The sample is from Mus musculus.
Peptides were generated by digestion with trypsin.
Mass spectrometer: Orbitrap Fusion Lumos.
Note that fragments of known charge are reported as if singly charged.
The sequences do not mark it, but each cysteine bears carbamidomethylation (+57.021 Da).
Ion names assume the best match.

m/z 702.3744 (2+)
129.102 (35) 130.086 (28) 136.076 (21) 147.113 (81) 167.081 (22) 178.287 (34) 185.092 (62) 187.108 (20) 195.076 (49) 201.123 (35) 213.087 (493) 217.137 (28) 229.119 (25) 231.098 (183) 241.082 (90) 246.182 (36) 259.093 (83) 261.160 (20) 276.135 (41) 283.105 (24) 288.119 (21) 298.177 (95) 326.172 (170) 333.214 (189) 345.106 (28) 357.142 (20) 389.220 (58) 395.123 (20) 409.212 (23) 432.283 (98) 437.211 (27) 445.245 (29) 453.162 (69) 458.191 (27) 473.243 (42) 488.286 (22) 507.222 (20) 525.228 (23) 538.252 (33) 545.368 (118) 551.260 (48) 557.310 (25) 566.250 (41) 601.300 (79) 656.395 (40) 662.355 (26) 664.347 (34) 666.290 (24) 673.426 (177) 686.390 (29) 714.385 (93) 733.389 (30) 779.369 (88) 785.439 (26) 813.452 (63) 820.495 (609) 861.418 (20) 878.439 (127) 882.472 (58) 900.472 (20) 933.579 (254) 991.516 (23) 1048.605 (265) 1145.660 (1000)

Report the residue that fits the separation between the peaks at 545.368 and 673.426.
Subtraction gives 128.058, which matches the residue mass of glutamine (Q) (128.059).

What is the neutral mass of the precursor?
1402.734 Da [(m/z − 1.00728) × 2].

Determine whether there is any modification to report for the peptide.
No.

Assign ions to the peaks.
147.113 is y1, 246.182 is y2, 333.214 is y3, 432.283 is y4, 545.368 is y5, 673.426 is y6, 820.495 is y7, 933.579 is y8, 1048.605 is y9, 1145.660 is y10, 259.093 is b2, 129.102 is y1-H2O, 130.086 is y1-NH3, 656.395 is y6-NH3, 241.082 is b2-H2O, 453.162 is b4-H2O, 566.250 is b5-H2O, 231.098 is a2, 185.092 is internal PD-CO, 187.108 is internal VS, 201.123 is internal DI-CO, 213.087 is internal PD, 229.119 is internal DI, 261.160 is internal IF, 276.135 is internal FQ, 326.172 is internal PDI, 389.220 is internal IFQ, 473.243 is internal PDIF, 488.286 is internal FQLV, 601.300 is internal PDIFQ, 714.385 is internal PDIFQL

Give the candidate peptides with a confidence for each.
1) EEPDIFQLVSVK, 0.99

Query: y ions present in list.
y1, y2, y3, y4, y5, y6, y7, y8, y9 and y10.

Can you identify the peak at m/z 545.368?
m/z 545.368 is assigned as y5, that is, the last 5 residues (LVSVK), charge 1+.